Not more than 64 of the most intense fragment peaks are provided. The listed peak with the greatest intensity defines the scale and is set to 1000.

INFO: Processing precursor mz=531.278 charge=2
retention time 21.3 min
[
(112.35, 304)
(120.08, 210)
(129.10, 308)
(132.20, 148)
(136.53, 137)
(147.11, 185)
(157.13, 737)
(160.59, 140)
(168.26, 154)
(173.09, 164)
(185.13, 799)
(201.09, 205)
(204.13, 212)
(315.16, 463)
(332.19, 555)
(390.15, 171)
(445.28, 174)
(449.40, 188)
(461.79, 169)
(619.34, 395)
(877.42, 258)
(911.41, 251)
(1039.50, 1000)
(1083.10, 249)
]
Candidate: LAEESSIQGK
Match confidence: 70%
Next best: LAEESSLQGK (25%)
Interpreted peaks (first sequence): [(129.10, "y1-H2O"), (147.11, "y1"), (157.13, "a2"), (173.09, "AE-CO internal"), (185.13, "b2"), (201.09, "AE internal"), (204.13, "y2"), (315.16, "y3-NH3"), (332.19, "y3"), (445.28, "y4"), (619.34, "y6"), (877.42, "y8")]

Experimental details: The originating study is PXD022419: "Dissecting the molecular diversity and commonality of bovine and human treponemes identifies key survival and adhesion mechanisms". The protein sample was treated with trypsin for digestion. Measurements were performed with Q Exactive as the instrument.